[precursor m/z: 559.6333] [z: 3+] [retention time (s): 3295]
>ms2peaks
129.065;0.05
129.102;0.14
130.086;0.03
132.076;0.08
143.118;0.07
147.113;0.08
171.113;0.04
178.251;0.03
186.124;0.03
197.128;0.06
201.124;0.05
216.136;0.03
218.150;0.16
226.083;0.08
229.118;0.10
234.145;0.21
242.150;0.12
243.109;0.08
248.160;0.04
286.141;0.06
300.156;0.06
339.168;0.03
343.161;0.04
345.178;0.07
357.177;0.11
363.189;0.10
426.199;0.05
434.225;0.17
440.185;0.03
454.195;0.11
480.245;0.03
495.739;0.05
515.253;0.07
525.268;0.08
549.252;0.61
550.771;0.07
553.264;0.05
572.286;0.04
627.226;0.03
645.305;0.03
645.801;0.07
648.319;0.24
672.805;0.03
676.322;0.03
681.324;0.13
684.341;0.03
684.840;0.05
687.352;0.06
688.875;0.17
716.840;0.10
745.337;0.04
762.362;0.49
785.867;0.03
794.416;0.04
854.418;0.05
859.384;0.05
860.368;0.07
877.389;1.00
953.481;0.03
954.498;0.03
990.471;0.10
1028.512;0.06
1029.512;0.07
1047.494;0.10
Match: DGKPVVQVEYKGETK
Reliability: high, 90%
Modifications: none | Elemental formula: C74H121N19O25 | Precursor mass error: -0.0 ppm | Intensity explained: 13% | Bonds covered: 7 of 14 | Precursor neutral mass: 1675.878 Da | Order taken from the database: D1-K3, P4-Q7, Y10-K11, G12-E13
Labelled peaks: y1-H2O 129.10, y1-NH3 130.09, y1 147.11, y2 248.16, y6++ 363.19, y4 434.23, b5-NH3 480.25, y12++ 688.88, y7 854.42, y8 953.48
Probably mixed in: AGLDNVDAESK (2+, m/z 559.77): b2 129.07, y2 234.15, b3 242.15, b4 357.18, y5 549.25, y6 648.32, y7 762.36, y8 877.39, y9 990.47, y10 1047.49

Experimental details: Sample details: organism: Saccharomyces cerevisiae. Digested with trypsin. Fragmented by HCD.